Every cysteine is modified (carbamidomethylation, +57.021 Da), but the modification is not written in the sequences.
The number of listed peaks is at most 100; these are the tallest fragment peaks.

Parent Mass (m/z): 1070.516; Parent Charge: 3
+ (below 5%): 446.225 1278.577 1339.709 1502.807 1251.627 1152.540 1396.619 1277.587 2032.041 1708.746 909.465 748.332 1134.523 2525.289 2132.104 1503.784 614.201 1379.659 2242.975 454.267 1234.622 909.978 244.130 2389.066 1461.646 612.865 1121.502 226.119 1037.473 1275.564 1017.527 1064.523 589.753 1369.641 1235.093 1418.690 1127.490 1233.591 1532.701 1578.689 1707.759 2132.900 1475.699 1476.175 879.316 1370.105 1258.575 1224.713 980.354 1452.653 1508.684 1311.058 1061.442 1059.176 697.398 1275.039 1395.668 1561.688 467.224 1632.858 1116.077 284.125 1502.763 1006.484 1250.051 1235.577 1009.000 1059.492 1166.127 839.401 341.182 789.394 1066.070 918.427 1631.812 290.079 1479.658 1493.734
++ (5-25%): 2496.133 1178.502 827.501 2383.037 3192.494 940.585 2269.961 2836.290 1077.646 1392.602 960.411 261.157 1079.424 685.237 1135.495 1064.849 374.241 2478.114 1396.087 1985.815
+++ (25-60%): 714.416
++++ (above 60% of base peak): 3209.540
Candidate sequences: {"CQGGN(-17.03)NAGHTVVVDSVEYDFHLLPSGVLNK": 0.30, "CQGGNN(-17.03)AGHTVVVDSVEYDFHLLPSGVLNK": 0.30, "CQ(-17.03)GGNNAGHTVVVDSVEYDFHLLPSGVLNK": 0.15}
The doubt is over which residue is modified.
Observed mass: 3208.526 Da
Ions assigned for the leading candidate: 261.157 y2; 374.241 y3; 714.416 y7; 827.501 y8; 940.585 y9; 1077.646 y10; 1224.713 y11; 612.865 y11(2+); 1502.807 y13; 909.465 y16(2+); 2032.041 y18; 1066.070 y19(2+); 1166.127 y21(2+); 2525.289 y23; 614.201 b6; 685.237 b7; 879.316 b9; 980.354 b10; 1079.424 b11; 1178.502 b12; 589.753 b12(2+); 1277.587 b13; 1392.602 b14; 1578.689 b16; 1707.759 b17; 1985.815 b19; 2132.900 b20; 2269.961 b21; 1135.495 b21(2+); 2383.037 b22; 2496.133 b23; 2836.290 b27; 244.130 y2-NH3; 697.398 y7-NH3; 1395.668 y26-NH3(2+); 1061.442 b11-H2O; 1461.646 b15-H2O; 1561.688 b16-NH3; 2478.114 b23-H2O; 1064.523 precursor-H2O(3+); 1064.849 precursor-NH3(3+); 3209.540 precursor; 341.182 internal PSGV; 454.267 internal PSGVL

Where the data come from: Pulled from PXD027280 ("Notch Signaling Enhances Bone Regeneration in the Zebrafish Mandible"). The sample was prepared from Danio rerio. Sample conditions: material: regenerating mandible tissue. The proteins had been digested by trypsin. Data were collected on Q Exactive HF. Multiply charged fragments may be listed at their singly charged m/z, since the data were charge-deconvoluted.